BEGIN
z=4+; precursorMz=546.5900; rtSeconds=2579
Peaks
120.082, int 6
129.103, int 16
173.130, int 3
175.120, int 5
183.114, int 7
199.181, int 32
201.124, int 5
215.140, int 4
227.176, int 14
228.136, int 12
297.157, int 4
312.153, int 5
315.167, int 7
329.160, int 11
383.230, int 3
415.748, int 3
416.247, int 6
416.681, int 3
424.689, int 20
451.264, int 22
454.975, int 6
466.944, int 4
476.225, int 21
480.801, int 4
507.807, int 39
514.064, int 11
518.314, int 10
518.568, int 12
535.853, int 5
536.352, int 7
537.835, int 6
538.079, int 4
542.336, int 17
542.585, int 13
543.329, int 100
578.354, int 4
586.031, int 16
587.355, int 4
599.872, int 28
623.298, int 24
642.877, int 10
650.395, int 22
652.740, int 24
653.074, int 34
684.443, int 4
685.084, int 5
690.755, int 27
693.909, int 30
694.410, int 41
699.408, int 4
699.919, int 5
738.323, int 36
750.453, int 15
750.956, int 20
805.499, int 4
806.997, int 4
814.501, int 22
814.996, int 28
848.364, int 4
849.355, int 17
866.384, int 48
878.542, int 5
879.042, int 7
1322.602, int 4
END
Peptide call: LNSIKKLSTIALALGVERTR (0.90)
Modifications: none | Calculated mass: 2182.3161 Da | Explained intensity: 62% | Bonds covered: 14 of 19 | Observed mass: 2182.331 Da | Stretches of unproven order: L14-T19
Peak identities: y1 +R = 175.120, y7++ = 415.748, y8++ +A = 451.264, y9++ +L = 507.807, y10++ +A = 543.329, y11++ +I = 599.872, y12++ +T = 650.395, y13++ +S = 693.909, y14++ +L = 750.453, y15++ +K = 814.501, y16++ +K = 878.542, y16+++ = 586.031, y18+++ +SI = 652.740, y19+++ +N = 690.755, y19++++ = 518.314, b2 +LN = 228.136, b3 +S = 315.167, b6 +IKK = 684.443, y15-H2O++ = 805.499, b3-H2O = 297.157, prec-NH3++++ = 542.336, internal-SI-CO = 173.130, internal-SI-H2O = 183.114, internal-SI = 201.124, internal-TI = 215.140, y19++++ isotope = 518.568, prec-NH3++++ isotope = 542.585, y18+++ isotope = 653.074, y13++ isotope = 694.410, y14++ isotope = 750.956, y15++ isotope = 814.996, y16++ isotope = 879.042

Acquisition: The sample was taken from Homo sapiens. Proteins were cut into peptides with trypsin. Peptides were fragmented with HCD.